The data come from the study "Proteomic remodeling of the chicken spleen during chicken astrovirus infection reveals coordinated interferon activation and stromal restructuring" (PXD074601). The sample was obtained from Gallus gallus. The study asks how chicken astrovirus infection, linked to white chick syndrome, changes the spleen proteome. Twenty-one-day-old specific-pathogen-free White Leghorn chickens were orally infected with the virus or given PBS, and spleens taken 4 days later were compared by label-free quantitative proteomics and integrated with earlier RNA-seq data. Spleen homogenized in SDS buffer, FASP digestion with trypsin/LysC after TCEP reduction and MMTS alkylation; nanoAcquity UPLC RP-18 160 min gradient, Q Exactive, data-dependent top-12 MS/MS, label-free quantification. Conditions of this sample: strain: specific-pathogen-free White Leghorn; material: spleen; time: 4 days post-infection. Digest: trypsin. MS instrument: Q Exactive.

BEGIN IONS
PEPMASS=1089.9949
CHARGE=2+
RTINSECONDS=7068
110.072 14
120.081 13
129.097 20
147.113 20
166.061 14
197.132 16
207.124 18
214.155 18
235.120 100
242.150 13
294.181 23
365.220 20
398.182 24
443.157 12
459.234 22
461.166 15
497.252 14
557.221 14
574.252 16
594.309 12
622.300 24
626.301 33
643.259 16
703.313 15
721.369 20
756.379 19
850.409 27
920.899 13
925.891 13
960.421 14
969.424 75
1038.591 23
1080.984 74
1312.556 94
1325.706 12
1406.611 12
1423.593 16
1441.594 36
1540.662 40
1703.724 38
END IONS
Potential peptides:
- QLPHYVEPSNEELC[+45.9877]EAFK (confidence 0.99)
Intensity explained: 79%
Cleavages seen: 10 of 17
Neutral mass: 2177.975 Da
Order taken from the database: Q1-L2, P8-L13, C14-E15
Fragment assignments:
m/z 147.113: y1+
m/z 294.181: y2+
m/z 365.220: y3+
m/z 643.259: y5+
m/z 1312.556: y11+
m/z 1441.594: y12+
m/z 1540.662: y13+
m/z 1703.724: y14+
m/z 920.899: y15++
m/z 969.424: y16++
m/z 242.150: b2+
m/z 1423.593: y12-H2O+
m/z 960.421: y16-H2O++
m/z 459.234: b4-NH3+
m/z 622.300: b5-NH3+
m/z 721.369: b6-NH3+
m/z 850.409: b7-NH3+
m/z 1406.611: b12-NH3+
m/z 214.155: a2+
m/z 1080.984: parent-H2O++
m/z 207.124: internal PH-CO
m/z 235.120: internal PH
m/z 398.182: internal PHY
m/z 497.252: internal PHYV
m/z 557.221: internal PSNEE
m/z 110.072: imm(H)
m/z 120.081: imm(F)